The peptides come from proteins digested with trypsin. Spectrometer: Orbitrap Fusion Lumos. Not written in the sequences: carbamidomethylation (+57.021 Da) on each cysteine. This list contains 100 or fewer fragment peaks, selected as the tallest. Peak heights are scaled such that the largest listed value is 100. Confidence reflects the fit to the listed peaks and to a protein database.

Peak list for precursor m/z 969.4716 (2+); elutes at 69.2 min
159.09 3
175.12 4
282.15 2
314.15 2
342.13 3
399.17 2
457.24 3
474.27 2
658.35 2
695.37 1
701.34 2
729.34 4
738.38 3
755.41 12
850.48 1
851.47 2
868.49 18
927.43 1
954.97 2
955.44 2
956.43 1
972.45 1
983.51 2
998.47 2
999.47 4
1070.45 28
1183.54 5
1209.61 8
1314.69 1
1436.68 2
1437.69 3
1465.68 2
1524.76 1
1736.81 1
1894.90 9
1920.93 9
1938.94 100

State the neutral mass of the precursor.
Multiplying (m/z − 1.00728) by 2 gives a neutral mass of 1936.929 Da.

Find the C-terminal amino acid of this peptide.
That is arginine (R).

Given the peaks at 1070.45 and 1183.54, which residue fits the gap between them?
Peak-to-peak difference 113.09; matches leucine or isoleucine (L/I), residue mass 113.08.

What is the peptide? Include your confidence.
[Gln->pyro-Glu]-QTWSSRPEDLPPSPTTR
Posterior probability: 0.99

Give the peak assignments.
159.09 is immonium W, 175.12 is y1, 282.15 is internal PPS, 342.13 is internal PED, 399.17 is b3, 457.24 is y4-NH3, 474.27 is y4, 658.35 is y6, 701.34 is a6, 729.34 is b6, 738.38 is y7-NH3, 755.41 is y7, 850.48 is y8-H2O, 851.47 is y8-NH3, 868.49 is y8, 983.51 is y9, 1070.45 is b9, 1183.54 is b10, 1209.61 is y11

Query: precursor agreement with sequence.
Against the calculated m/z of 969.4712, the error is +0.4 ppm.

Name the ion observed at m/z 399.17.
m/z 399.17 is labelled b3, which refers to the first 3 residues (QTW), charge 1+.

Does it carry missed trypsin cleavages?
Zero missed sites.